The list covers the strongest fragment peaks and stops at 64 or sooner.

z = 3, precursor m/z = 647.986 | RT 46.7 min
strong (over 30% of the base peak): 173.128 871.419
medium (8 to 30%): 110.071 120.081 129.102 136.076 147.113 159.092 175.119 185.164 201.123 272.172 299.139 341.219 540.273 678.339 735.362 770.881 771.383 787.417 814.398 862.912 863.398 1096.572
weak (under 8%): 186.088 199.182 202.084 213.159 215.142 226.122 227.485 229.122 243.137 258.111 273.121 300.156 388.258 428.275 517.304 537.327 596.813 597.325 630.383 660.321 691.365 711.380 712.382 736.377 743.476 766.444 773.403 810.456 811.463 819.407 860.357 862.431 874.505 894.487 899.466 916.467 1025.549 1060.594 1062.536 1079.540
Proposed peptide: SLNSANYLYEVMERPR
Posterior probability: 0.99
Modified residues: none
Theoretical neutral mass: 1940.9414 Da
Bond coverage: 12 of 15
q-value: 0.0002
Observed mass: 1940.936 Da
Order not fixed by the main ion series: S1-L2, V11-E13
Fragment assignments: 136.076 = Y immonium | 173.128 = a2 | 175.119 = y1 | 186.088 = int. AN | 201.123 = b2 | 202.084 = int. NS | 272.172 = y2 | 273.121 = int. NSA | 428.275 = y3 | 540.273 = y8++ | 596.813 = y9++ | 678.339 = y10++ | 735.362 = y11++ | 770.881 = y12++ | 771.383 = y12++ iso1 | 787.417 = y6 | 814.398 = y13++ | 862.912 = y14-NH3++ | 871.419 = y14++ | 916.467 = y7 | 1079.540 = y8

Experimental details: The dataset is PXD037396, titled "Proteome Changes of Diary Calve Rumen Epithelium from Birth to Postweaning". The sample was obtained from Bos taurus. The sample: strain: Holstein; material: rumen epithelium. The protease used was trypsin. Mass spectrometer: Q Exactive HF. Fragmentation method: HCD.